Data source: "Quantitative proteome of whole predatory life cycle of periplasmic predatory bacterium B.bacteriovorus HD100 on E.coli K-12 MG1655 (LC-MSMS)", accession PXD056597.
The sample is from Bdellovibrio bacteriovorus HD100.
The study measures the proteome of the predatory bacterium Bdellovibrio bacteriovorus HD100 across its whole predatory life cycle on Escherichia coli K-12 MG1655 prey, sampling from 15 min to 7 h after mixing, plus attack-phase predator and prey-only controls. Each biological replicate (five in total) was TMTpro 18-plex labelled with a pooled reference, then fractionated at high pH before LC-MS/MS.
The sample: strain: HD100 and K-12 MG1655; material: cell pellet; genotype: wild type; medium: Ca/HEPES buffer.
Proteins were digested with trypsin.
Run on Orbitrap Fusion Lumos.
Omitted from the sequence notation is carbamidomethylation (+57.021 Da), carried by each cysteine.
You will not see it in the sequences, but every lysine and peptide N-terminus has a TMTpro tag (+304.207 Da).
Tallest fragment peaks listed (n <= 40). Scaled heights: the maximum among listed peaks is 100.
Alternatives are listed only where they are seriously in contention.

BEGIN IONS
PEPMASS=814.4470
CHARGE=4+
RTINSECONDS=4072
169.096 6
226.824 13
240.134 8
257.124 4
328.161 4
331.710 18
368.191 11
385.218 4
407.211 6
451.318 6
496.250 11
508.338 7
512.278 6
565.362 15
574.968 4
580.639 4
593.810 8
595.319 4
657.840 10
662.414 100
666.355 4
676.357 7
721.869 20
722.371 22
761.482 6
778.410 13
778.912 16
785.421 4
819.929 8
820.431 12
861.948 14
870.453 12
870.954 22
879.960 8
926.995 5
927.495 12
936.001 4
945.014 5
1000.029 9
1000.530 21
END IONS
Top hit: GEGQHPLYQQLTTLQPAAQQVPGGK
P(correct): 99%
PTMs: only the fixed ones; Elemental formula: C132[13C]14H234N36[15N]4O43; Precursor mass error: -3.5 ppm; Share of listed intensity explained: 87%; Bonds covered: 14 of 24; From protein: Glutathione peroxidase (btuE, Q6MQX6); Location: 100-124; Species: Bdellovibrio bacteriovorus; Measured neutral mass: 3253.759 Da; Residues the ladder does not order: G1-Q4, P6-L7, T12-L14, P16-Q20
Assigned peaks:
  169.096 internal-PA
  240.134 internal-PAA
  257.124 internal-QQ
  328.161 internal-AQQ
  331.710 y4++
  368.191 internal-QPAA
  407.211 b5++
  451.318 y1+
  496.250 internal-PAAQQ
  508.338 y2+
  512.278 b7++
  565.362 y3+
  593.810 b8++
  595.319 internal-PAAQQV
  657.840 b9++
  662.414 y4+
  676.357 b4+
  721.869 b10++
  722.371 b10++ isotope
  761.482 y5+
  778.410 b11++
  778.912 b11++ isotope
  819.929 b12-H2O++
  820.431 b12-H2O++ isotope
  870.453 b13-H2O++
  870.954 b13-H2O++ isotope
  926.995 b14-H2O++
  927.495 b14-NH3++
  936.001 b14++
  1000.029 b15++
  1000.530 b15++ isotope